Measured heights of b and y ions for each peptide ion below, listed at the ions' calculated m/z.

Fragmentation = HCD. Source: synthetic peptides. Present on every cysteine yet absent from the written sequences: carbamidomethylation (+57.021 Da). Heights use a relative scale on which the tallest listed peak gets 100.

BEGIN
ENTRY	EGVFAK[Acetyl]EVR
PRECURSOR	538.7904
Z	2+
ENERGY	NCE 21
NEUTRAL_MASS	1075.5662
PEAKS
* 791.441|100 <y6>
* 644.373|96 <y5>
* 396.224|78 <y6^2+>
* 573.336|76 <y4>
* 403.230|46 <y3>
* 286.140|32 <b3>
* 445.758|23 <y7^2+>
* 175.119|22 <y1>
* 187.071|22 <b2>
* 274.187|18 <y2>
* 322.690|6 <y5^2+>
* 433.208|6 <b4>
* 504.245|6 <b5>
* 890.509|5 <y7>
* 474.269|3 <y8^2+>
* 674.351|3 <b6>
* 803.393|3 <b7>
* 902.462|3 <b8>
* 947.531|2 <y8>
END

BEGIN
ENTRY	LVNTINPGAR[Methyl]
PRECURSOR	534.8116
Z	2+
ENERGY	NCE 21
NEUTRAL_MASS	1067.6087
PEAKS
* 528.289|100 <y5>
* 856.464|88 <y8>
* 213.160|56 <b2>
* 428.735|56 <y8^2+>
* 641.373|39 <y6>
* 414.246|36 <y4>
* 742.421|26 <y7>
* 428.250|23 <b4>
* 541.334|21 <b5>
* 327.203|18 <b3>
* 478.270|10 <y9^2+>
* 655.377|9 <b6>
* 189.135|2 <y1>
* 955.532|2 <y9>
* 317.193|1 <y3>
* 371.714|1 <y7^2+>
END

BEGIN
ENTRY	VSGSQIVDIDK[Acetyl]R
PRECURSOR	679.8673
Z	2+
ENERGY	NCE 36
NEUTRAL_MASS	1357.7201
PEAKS
* 345.224|100 <y2>
* 787.431|75 <y6>
* 688.362|47 <y5>
* 900.515|38 <y7>
* 573.336|36 <y4>
* 175.119|13 <y1>
* 187.108|13 <b2>
* 460.251|13 <y3>
* 1172.627|9 <y10>
* 459.220|7 <b5>
* 1028.573|7 <y8>
* 1259.659|6 <y11>
* 331.161|4 <b4>
* 1115.605|4 <y9>
* 244.129|3 <b3>
* 572.304|3 <b6>
END

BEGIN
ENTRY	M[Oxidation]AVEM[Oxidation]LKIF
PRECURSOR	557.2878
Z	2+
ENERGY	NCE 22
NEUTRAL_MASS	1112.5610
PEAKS
* 474.748|100 <b8^2+>
* 796.427|55 <y6>
* 835.405|53 <b7>
* 279.170|45 <y2>
* 219.080|43 <b2>
* 318.148|42 <b3>
* 895.496|41 <y7>
* 166.086|35 <y1>
* 418.206|34 <b7^2+>
* 707.310|30 <b6>
* 948.489|28 <b8>
* 407.265|16 <y3>
* 667.385|12 <y5>
* 966.533|10 <y8>
* 594.226|9 <b5>
* 520.349|7 <y4>
* 447.191|6 <b4>
* 448.252|3 <y7^2+>
* 398.717|2 <y6^2+>
END

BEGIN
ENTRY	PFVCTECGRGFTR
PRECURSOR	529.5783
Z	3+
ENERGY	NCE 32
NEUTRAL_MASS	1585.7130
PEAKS
* 671.803|100 <y11^2+>
* 745.337|87 <y12^2+>
* 622.269|57 <y10^2+>
* 245.128|20 <b2>
* 542.254|12 <y9^2+>
* 427.208|7 <y7^2+>
* 175.119|5 <y1>
* 344.197|3 <b3>
* 480.257|2 <y4>
* 491.730|2 <y8^2+>
END

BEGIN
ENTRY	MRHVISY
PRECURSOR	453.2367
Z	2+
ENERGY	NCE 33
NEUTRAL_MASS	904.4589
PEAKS
* 524.276|100 <b4>
* 182.081|74 <y1>
* 425.208|65 <b3>
* 269.113|55 <y2>
* 637.360|36 <b5>
* 262.642|14 <b4^2+>
* 288.149|14 <b2>
* 362.700|8 <b6^2+>
* 724.392|8 <b6>
* 319.184|7 <b5^2+>
END

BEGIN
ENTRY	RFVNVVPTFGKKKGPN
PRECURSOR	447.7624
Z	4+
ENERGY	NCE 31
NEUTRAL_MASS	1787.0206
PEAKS
* 537.309|100 <y10^2+>
* 616.357|50 <b5>
* 517.288|39 <b4>
* 488.782|12 <y9^2+>
* 438.259|9 <y8^2+>
* 586.843|6 <y11^2+>
* 403.245|5 <b3>
* 728.441|5 <y7>
* 875.510|5 <y8>
* 304.177|4 <b2>
* 358.542|4 <y10^3+>
* 415.230|4 <y4>
* 543.325|4 <y5>
* 287.135|3 <y3>
* 133.061|2 <y1>
* 230.114|2 <y2>
* 259.148|2 <b4^2+>
* 976.557|2 <y9>
* 308.682|1 <b5^2+>
* 364.724|1 <y7^2+>
* 715.425|1 <b6>
END

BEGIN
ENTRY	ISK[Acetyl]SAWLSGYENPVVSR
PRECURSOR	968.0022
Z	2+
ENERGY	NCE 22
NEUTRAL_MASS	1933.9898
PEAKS
* 1107.543|100 <y10>
* 1020.511|52 <y9>
* 1220.627|49 <y11>
* 262.151|34 <y2>
* 1406.706|34 <y12>
* 557.341|31 <y5>
* 828.461|26 <b7>
* 715.377|24 <b6>
* 800.426|22 <y7>
* 671.383|19 <y6>
* 963.489|16 <y8>
* 361.219|14 <y3>
* 529.298|13 <b5>
* 1564.775|13 <y14>
* 458.261|11 <b4>
* 867.944|11 <y15^2+>
* 1477.743|11 <y13>
* 915.493|10 <b8>
* 1378.664|10 <b12>
* 371.229|8 <b3>
* 1264.621|8 <b11>
* 1135.578|7 <b10>
* 175.119|5 <y1>
* 911.460|5 <y16^2+>
* 972.515|4 <b9>
* 1673.853|4 <b15>
* 1574.785|3 <b14>
END

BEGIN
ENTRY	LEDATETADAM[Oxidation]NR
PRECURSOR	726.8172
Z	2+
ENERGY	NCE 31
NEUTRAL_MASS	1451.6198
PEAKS
* 794.346|100 <y7>
* 923.389|70 <y8>
* 1024.436|63 <y9>
* 693.298|61 <y6>
* 622.261|44 <y5>
* 1210.500|37 <y11>
* 507.234|36 <y4>
* 358.161|31 <b3>
* 1095.474|22 <y10>
* 243.134|16 <b2>
* 175.119|14 <y1>
* 429.198|13 <b4>
* 436.197|9 <y3>
* 289.162|6 <y2>
* 530.246|6 <b5>
END

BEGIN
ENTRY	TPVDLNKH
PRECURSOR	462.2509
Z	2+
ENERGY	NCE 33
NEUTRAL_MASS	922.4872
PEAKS
* 156.077|100 <y1>
* 411.727|79 <y7^2+>
* 626.326|59 <y5>
* 725.394|48 <y6>
* 199.108|26 <b2>
* 511.299|17 <y4>
* 284.172|12 <y2>
* 413.203|12 <b4>
* 363.201|8 <y6^2+>
* 398.215|8 <y3>
* 822.447|7 <y7>
* 298.176|5 <b3>
* 768.425|5 <b7>
END